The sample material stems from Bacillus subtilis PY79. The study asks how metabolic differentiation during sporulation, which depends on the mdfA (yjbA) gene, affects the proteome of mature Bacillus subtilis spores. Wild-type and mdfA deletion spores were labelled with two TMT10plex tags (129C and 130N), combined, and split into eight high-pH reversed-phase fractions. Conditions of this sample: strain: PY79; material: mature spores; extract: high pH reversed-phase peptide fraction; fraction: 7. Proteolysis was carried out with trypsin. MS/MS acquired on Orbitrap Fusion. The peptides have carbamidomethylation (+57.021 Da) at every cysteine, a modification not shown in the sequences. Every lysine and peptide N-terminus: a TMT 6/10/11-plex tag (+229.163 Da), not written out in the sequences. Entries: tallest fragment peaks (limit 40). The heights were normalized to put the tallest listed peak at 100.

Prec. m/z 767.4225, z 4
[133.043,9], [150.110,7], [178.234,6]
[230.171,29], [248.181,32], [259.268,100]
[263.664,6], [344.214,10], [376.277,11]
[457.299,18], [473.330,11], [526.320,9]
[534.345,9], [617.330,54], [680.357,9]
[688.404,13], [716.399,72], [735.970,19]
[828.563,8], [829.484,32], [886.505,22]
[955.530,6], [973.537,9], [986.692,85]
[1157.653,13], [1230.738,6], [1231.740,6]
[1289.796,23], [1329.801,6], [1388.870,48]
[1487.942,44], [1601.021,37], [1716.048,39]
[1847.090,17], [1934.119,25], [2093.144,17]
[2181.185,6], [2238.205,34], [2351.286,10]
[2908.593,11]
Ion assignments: {"133.043": "imm C(cam)", "230.171": "cleaved tag", "344.214": "b1", "376.277": "y1", "457.299": "b2", "473.330": "y2", "534.345": "y10³⁺", "617.330": "b3", "688.404": "a4", "716.399": "b4", "829.484": "b5", "886.505": "b6", "955.530": "b7-H2O", "973.537": "b7", "986.692": "y4", "1289.796": "y7", "1388.870": "y8", "1487.942": "y9", "1601.021": "y10", "1716.048": "y11", "1847.090": "y12", "1934.119": "y13", "2181.185": "y15", "2238.205": "y16", "2351.286": "y17"}
Shortlist:
  NICVIGSCSMDLVVTSDKRPK (prob. 99%)
Precursor neutral mass: 3065.661 Da